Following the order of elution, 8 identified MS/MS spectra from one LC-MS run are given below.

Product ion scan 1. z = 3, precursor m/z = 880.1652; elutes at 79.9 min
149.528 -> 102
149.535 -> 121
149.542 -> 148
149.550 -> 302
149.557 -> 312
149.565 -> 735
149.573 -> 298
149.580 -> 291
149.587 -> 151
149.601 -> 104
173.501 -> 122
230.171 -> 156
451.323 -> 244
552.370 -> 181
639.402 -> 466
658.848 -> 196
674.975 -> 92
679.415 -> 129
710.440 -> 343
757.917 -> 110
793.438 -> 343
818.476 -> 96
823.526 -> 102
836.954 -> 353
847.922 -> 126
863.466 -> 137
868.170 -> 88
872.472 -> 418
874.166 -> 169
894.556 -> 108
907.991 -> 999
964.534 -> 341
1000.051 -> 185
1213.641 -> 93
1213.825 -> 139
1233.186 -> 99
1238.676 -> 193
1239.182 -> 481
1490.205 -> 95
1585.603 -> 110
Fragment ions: 451.323 [y1]; 552.370 [y2]; 639.402 [y3]; 710.440 [y4]; 823.526 [y5]; 894.556 [y6]; 757.917 [b13++]; 793.438 [b14++]; 836.954 [b15++]; 872.472 [b16++]; 907.991 [b17++]; 964.534 [b18++]; 1000.051 [b19++]; 818.476 [b5-NH3]; 863.466 [b16-H2O++]; 874.166 [p-NH3+++]
Rank 1: [+304.2071]-SVSTRPQPAGSAAASAALASTK[+304.2071] as its M+1 isotope - probable
Mods: a TMTpro tag on the N-terminus and a TMTpro tag on K22 | Elemental formula: C100[13C]14H195N29[15N]4O37 | Organism: Mus musculus

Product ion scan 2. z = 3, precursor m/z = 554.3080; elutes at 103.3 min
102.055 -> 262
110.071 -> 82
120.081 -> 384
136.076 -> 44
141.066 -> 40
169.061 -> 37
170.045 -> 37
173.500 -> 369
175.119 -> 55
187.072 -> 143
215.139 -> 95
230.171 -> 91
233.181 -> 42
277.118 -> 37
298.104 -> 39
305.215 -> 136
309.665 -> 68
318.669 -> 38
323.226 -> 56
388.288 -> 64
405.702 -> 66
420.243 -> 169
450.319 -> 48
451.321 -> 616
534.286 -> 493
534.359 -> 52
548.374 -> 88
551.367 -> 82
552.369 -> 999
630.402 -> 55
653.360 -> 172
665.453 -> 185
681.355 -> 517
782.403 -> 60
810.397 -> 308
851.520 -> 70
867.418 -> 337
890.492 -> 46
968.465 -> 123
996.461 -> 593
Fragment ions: 451.321 [y1]; 552.369 [y2]; 665.453 [y3]; 851.520 [y5]; 420.243 [b1]; 534.286 [b2]; 681.355 [b3]; 810.397 [b4]; 867.418 [b5]; 996.461 [b6]; 534.359 [y2-H2O]; 653.360 [a3]; 782.403 [a4]; 968.465 [a6]; 169.061 [int EG-H2O]; 187.072 [int EG]; 215.139 [int IT]; 277.118 [int FE]; 102.055 [Imm-E]; 120.081 [Imm-F]; 305.215 [cleaved tag]
Rank 1: [+304.2071]-N[+0.9840]NFEGEITK[+304.2071] - confident
Mods: a TMTpro tag on the N-terminus, deamidation on N1 and a TMTpro tag on K9 | Elemental formula: C61[13C]14H119N13[15N]4O24 | Mass error: +3.4 ppm | Organism: Mus musculus

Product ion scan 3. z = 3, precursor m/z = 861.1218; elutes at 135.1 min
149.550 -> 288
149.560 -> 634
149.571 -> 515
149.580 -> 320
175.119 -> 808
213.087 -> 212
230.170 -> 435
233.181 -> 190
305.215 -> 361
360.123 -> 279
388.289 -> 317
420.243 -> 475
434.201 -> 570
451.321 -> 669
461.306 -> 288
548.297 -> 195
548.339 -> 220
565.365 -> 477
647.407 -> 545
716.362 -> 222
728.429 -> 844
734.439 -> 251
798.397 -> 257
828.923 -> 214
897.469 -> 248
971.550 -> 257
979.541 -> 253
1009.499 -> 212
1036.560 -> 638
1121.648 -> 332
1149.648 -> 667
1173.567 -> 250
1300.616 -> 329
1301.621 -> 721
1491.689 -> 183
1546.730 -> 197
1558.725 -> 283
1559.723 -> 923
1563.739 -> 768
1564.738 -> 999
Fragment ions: 451.321 [y1]; 565.365 [y2]; 728.429 [y3]; 971.550 [y6]; 716.362 [y10++]; 461.306 [b2]; 548.339 [b3]; 647.407 [b4]; 734.439 [b5]; 979.541 [b8]; 1036.560 [b9]; 1149.648 [b10]; 1121.648 [a10]; 360.123 [int PDM[+15.9949]]; 305.215 [cleaved tag]
Rank 1: [+304.2071]-GVSVSSGTGLPDM[+15.9949]TGSVYNK[+304.2071] as its M+1 isotope - probable
Mods: a TMTpro tag on the N-terminus, oxidation on M13 and a TMTpro tag on K20 | Elemental formula: C98[13C]14H184N24[15N]4O38S | Organism: Mus musculus

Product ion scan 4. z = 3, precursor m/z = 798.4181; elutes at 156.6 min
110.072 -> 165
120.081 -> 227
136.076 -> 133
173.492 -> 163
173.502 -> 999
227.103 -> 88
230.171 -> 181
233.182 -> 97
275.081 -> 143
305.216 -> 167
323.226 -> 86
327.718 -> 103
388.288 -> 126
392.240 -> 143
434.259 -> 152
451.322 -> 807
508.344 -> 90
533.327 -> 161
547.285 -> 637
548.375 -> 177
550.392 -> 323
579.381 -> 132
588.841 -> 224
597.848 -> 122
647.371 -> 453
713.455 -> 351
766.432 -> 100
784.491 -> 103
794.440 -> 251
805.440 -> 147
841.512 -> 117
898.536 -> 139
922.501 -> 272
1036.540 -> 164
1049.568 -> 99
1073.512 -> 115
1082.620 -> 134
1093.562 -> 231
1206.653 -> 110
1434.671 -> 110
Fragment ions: 451.322 [y1]; 550.392 [y2]; 713.455 [y3]; 784.491 [y4]; 841.512 [y5]; 898.536 [y6]; 434.259 [b1]; 533.327 [b2]; 647.371 [b3]; 794.440 [b4]; 922.501 [b5]; 1036.540 [b6]; 1093.562 [b7]; 1206.653 [b8]; 275.081 [int C[+57.0215]GG]; 120.081 [Imm-F]; 136.076 [Imm-Y]; 305.216 [cleaved tag]
Rank 1: [+304.2071]-EVNFQNGIEC[+57.0215]GGAYVK[+304.2071] - confident
Mods: a TMTpro tag on the N-terminus, carbamidomethylation on C10 and a TMTpro tag on K16 | Elemental formula: C93[13C]14H167N23[15N]4O32S | Mass error: -0.7 ppm | Organism: Mus musculus

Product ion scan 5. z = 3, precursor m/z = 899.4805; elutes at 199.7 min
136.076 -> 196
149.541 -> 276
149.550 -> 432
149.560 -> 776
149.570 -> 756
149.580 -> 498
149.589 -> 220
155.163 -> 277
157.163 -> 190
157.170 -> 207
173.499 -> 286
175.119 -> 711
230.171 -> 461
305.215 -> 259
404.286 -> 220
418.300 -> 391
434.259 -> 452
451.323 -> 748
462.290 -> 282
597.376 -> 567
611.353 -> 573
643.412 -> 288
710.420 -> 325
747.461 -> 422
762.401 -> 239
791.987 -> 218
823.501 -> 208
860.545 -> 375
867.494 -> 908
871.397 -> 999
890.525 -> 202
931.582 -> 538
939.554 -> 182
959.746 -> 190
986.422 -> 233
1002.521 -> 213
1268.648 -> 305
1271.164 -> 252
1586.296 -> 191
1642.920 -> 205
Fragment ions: 451.323 [y1]; 611.353 [y2]; 710.420 [y3]; 823.501 [y4]; 434.259 [b1]; 762.401 [b5]; 305.215 [cleaved tag]
Rank 1: [+304.2071]-EPSSGPEVSEEQALQLVC[+57.0215]K[+304.2071] as its M+1 isotope - probable
Mods: a TMTpro tag on the N-terminus, carbamidomethylation on C18 and a TMTpro tag on K19 | Elemental formula: C103[13C]14H193N25[15N]4O40S

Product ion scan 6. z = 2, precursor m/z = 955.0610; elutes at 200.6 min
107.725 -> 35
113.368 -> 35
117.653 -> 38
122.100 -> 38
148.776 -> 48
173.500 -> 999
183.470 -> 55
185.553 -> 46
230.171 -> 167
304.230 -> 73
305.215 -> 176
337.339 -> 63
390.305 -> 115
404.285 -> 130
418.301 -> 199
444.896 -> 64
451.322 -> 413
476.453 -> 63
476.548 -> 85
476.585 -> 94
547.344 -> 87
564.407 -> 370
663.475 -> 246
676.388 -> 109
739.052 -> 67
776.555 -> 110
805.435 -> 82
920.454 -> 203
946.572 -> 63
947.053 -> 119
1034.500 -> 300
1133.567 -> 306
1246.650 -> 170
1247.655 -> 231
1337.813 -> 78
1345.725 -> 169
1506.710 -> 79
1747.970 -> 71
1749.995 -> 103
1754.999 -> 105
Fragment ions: 451.322 [y1]; 564.407 [y2]; 663.475 [y3]; 776.555 [y4]; 418.301 [b1]; 547.344 [b2]; 676.388 [b3]; 805.435 [b4]; 920.454 [b5]; 1034.500 [b6]; 1133.567 [b7]; 1246.650 [b8]; 1345.725 [b9]; 390.305 [a1]; 305.215 [cleaved tag]; 1247.655 [b8 isotope]
Rank 1: [+304.2071]-LEEEDNVLVLK[+304.2071] - confident
Mods: a TMTpro tag on the N-terminus and a TMTpro tag on K11 | Elemental formula: C73[13C]14H147N15[15N]4O27 | Mass error: +0.5 ppm | Organism: Mus musculus

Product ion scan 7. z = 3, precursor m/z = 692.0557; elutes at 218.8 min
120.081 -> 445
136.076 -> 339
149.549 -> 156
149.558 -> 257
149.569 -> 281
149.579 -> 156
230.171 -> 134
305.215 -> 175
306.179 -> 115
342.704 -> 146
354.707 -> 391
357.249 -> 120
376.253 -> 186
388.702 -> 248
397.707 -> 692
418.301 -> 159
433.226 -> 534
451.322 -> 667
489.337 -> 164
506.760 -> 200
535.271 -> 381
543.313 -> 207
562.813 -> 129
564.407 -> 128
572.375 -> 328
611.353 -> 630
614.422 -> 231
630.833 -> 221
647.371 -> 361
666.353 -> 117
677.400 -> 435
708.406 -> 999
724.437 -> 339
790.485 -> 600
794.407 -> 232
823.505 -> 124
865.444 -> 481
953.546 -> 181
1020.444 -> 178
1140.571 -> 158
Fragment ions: 451.322 [y1]; 611.353 [y2]; 306.179 [y2++]; 708.406 [y3]; 354.707 [y3++]; 647.371 [b4]; 794.407 [b5]; 865.444 [b6]; 1140.571 [b9]; 120.081 [Imm-F]; 305.215 [cleaved tag]
Rank 1: [+304.2071]-VADGM[+15.9949]AFGALLPC[+57.0215]K[+304.2071] - probable
Mods: a TMTpro tag on the N-terminus, oxidation on M5, carbamidomethylation on C13 and a TMTpro tag on K14 | Elemental formula: C80[13C]14H154N18[15N]4O25S2 | Mass error: +9.9 ppm | Organism: Mus musculus

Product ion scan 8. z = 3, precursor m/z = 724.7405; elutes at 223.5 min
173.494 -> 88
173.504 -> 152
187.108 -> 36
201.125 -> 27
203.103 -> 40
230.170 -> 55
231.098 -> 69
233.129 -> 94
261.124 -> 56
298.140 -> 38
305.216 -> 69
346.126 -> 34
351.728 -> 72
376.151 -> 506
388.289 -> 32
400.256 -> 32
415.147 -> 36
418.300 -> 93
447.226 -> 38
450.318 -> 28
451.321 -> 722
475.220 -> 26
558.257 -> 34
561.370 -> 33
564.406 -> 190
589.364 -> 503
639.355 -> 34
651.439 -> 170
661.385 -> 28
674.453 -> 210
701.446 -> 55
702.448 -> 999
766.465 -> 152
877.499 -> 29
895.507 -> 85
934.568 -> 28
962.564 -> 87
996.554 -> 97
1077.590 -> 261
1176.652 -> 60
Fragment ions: 451.321 [y1]; 564.406 [y2]; 651.439 [y3]; 766.465 [y4]; 895.507 [y5]; 996.554 [y6]; 418.300 [b1]; 589.364 [b3]; 702.448 [b4]; 962.564 [b6]; 1077.590 [b7]; 1176.652 [b8]; 877.499 [y5-H2O]; 561.370 [a3]; 674.453 [a4]; 934.568 [a6]; 201.125 [int VT]; 203.103 [int TE-CO]; 231.098 [int TE]; 233.129 [int PY-CO]; 261.124 [int PY]; 346.126 [int TED]; 376.151 [int PYD]; 475.220 [int PYDV]; 305.216 [cleaved tag]
Rank 1: [+304.2071]-LGNLPYDVTEDSIK[+304.2071] - confident
Mods: a TMTpro tag on the N-terminus and a TMTpro tag on K14 | Elemental formula: C85[13C]14H160N18[15N]4O31 | Mass error: +1.2 ppm | Organism: Mus musculus

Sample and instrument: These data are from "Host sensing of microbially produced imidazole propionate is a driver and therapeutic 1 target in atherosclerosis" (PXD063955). The sample was sourced from Mus musculus. Digest: trypsin. Peptides were fragmented with HCD and the spectra were recorded on Orbitrap Fusion.